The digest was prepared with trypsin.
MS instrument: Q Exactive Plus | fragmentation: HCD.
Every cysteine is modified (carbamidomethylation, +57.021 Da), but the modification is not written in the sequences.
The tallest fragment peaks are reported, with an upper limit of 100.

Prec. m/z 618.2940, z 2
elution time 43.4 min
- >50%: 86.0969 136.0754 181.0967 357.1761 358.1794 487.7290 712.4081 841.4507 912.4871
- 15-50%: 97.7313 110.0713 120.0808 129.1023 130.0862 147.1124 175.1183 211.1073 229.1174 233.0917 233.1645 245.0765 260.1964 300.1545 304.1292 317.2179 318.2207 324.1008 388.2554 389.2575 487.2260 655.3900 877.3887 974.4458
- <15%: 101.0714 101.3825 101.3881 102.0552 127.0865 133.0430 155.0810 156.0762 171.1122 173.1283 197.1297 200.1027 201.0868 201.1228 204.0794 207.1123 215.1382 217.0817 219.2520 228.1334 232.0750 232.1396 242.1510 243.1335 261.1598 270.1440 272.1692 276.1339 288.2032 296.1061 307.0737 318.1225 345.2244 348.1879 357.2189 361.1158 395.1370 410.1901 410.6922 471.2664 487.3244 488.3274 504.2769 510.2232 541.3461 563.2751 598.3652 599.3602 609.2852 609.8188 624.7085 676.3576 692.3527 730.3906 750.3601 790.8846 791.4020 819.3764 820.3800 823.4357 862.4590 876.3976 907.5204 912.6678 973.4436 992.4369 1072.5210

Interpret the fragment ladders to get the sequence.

Precursor at m/z 618.2940 and 2+, hence neutral mass 1234.573 Da.

For the y series, read from the C-terminus and start from water plus a proton (19.018):
y1 175.1183: +156.1005 = R
y2 232.1396: +57.0213 = G
y3 345.2244: +113.0848 = L/I
y5 541.3461: +196.1217 = a gap that could be P + V
y6 598.3652: +57.0191 = G
y7 655.3900: +57.0248 = G
y8 712.4081: +57.0181 = G
y9 841.4507: +129.0426 = E
y10 912.4871: +71.0364 = A
y11 1072.5210: +160.0339 = C(+57.02)
Subtract the last y ion from the whole peptide (MH+): 163.06 = Y

With a proton (1.007) as the starting point, the b ladder from the N-terminus reads:
b2 324.1008: +323.0935 = a gap that could be C(+57.02) + Y
b3 395.1370: +71.0362 = A

Together the steps give YCAEGGG<196.1217>LGR, with each open stretch written as its mass. Leu and Ile weigh the same, so both are written L.

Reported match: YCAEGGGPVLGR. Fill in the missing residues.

Gap 196.1217 -> PV (196.121)
The peptide's calculated mass is 1234.576 Da.

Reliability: secure, 99%
What each peak is: 86.0969 imm L/I, 102.0552 imm E, 133.0430 imm C(cam), 136.0754 imm Y, 175.1183 y1, 232.1396 y2, 296.1061 a2, 324.1008 b2, 345.2244 y3, 361.1158 int CAE, 395.1370 b3, 541.3461 y5, 598.3652 y6, 609.2852 precursor-H2O++, 655.3900 y7, 712.4081 y8, 823.4357 y9-H2O, 841.4507 y9, 912.4871 y10, 1072.5210 y11